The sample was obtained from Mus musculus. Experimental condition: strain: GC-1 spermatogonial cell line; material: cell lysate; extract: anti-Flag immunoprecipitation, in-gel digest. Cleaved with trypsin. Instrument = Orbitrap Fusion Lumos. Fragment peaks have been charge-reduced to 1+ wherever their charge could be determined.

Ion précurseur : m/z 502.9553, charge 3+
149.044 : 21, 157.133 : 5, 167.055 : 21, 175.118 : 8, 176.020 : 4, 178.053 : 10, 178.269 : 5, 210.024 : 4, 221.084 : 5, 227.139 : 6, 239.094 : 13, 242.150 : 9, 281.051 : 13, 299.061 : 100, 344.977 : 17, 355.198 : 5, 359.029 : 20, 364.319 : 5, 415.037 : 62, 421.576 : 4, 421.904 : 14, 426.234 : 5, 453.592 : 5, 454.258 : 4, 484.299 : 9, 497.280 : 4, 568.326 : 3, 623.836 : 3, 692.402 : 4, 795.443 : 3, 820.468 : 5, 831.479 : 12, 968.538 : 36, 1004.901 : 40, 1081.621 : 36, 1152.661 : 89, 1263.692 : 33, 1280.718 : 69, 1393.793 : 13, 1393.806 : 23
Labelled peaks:
  175.118 y(1)
  831.479 y(8)
  968.538 y(9)
  1081.621 y(10)
  1152.661 y(11)
  1280.718 y(12)
  1393.806 y(13)
  227.139 b(2)
  355.198 b(3)
  426.234 b(4)
  484.299 y(4)-NH3
  1263.692 y(12)-NH3
  497.280 prec-NH3+++
  242.150 internal-LQ
Putative IDs: {"[Acetyl]-ALQALHSSGVGLRR": 0.99}
Molecular formula: C64H111N23O19 | Calculated mass: 1505.8427 Da | Mass error: +0.9 ppm | Share of listed intensity explained: 46% | Bonds covered: 7 of 13 | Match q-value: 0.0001 | Source protein: Phosphatidate cytidylyltransferase, mitochondrial (Tamm41, Q3TUH1) | Residues: 2-15 | Organism: Mus musculus | Neutral mass: 1505.844 Da | Stretches of unproven order: S7-R13